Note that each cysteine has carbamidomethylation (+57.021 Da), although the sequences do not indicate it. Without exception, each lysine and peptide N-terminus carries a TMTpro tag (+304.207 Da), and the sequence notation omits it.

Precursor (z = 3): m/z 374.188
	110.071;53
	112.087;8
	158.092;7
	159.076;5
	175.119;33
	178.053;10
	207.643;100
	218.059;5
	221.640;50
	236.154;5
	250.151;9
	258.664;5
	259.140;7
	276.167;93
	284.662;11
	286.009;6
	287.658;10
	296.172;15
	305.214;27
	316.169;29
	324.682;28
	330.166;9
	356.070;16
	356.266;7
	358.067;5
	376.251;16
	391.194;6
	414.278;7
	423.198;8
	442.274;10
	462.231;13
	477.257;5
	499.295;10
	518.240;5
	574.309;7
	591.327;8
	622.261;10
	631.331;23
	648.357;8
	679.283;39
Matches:
1. HGCADTR (0.99)
Modified residues: only the fixed ones; Theoretical neutral mass: 1119.5416 Da; Matched intensity: 59%; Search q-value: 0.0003; Neutral mass: 1119.542 Da; Residues whose order the peaks leave open: none
Peaks accounted for:
* 276.167 = y2
* 110.071 = immonium H
* 221.640 = b1++
* 679.283 = y6
* 175.119 = y1
* 305.214 = whole tag
* 631.331 = a3
* 462.231 = y4
* 499.295 = b2
* 442.274 = b1
* 622.261 = y5
* 250.151 = b2++
* 330.166 = b3++
* 423.198 = b5++
* 112.087 = immonium R-NH3
* 259.140 = y2-NH3
* 158.092 = y1-NH3
* 414.278 = a1
* 391.194 = y3
* 218.059 = int GC

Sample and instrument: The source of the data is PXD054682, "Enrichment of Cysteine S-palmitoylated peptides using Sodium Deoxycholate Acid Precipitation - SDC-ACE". Species listed for the study: Acyrthosiphon pisum and Mus musculus. Sample details: material: tissue membrane protein fraction (pooled TMT mix of six tissues); tmt channels: kidney, heart, brain, liver, brown adipose tissue, white adipose tissue (2 replicates each), tissue mixture; extract: SDC-ACE enriched de-palmitoylated peptides; method: TMTpro labelling, high pH RP fractionation, Orbitrap Exploris 480, HCD; fraction: high pH fraction 05. The sample was digested using trypsin. These are HCD spectra.